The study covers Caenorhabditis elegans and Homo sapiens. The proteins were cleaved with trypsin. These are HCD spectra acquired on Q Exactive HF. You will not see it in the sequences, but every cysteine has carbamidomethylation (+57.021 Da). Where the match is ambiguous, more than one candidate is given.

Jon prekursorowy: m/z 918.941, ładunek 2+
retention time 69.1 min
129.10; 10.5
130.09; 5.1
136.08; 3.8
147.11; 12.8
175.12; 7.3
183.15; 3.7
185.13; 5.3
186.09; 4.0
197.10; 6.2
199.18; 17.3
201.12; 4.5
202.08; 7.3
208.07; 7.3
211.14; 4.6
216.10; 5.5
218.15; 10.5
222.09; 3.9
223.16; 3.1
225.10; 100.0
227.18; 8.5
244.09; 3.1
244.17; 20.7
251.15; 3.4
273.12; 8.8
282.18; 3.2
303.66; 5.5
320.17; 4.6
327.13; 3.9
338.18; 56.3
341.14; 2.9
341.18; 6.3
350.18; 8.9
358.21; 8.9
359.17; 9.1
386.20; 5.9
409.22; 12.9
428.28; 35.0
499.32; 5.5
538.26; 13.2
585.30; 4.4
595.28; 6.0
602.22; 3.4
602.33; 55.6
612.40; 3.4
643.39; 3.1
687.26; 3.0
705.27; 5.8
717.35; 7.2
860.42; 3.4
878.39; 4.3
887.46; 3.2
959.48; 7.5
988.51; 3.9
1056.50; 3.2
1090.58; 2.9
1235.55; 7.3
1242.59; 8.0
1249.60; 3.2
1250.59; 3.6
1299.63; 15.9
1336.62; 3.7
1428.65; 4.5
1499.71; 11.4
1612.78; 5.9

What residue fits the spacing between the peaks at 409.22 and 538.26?
The difference is 129.04, which corresponds to glutamate (E), residue mass 129.04.

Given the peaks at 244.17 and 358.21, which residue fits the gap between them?
Here the gap is 114.04, a match for asparagine (N) with its residue mass of 114.04.

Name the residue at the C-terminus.
Lysine, symbol K.

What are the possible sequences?
SHIAEGPADLEDPFNPK
Match probability: 99%

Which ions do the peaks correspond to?
129.10 y1-H2O | 130.09 y1-NH3 | 147.11 y1 | 185.13 internal-IA | 197.10 a2 | 223.16 internal-HI-CO | 225.10 b2 | 244.17 y2 | 251.15 internal-HI | 320.17 b3-H2O | 338.18 b3 | 341.18 y3-NH3 | 358.21 y3 | 359.17 internal-PFN | 409.22 b4 | 538.26 b5 | 585.30 y5-NH3 | 595.28 b6 | 602.33 y5 | 717.35 y6 | 878.39 b9 | 959.48 y8 | 1056.50 y9-H2O | 1235.55 b12 | 1242.59 y11 | 1299.63 y12 | 1428.65 y13 | 1499.71 y14 | 1612.78 y15

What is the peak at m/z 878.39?
That's b9 at m/z 878.39, in other words the first 9 residues (SHIAEGPAD), charge 1+.

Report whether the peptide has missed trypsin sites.
No missed cleavages.

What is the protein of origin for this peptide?
Probable ATP-dependent RNA helicase DDX28 (DDX28, Q9NUL7, Homo sapiens), residues 307 to 323.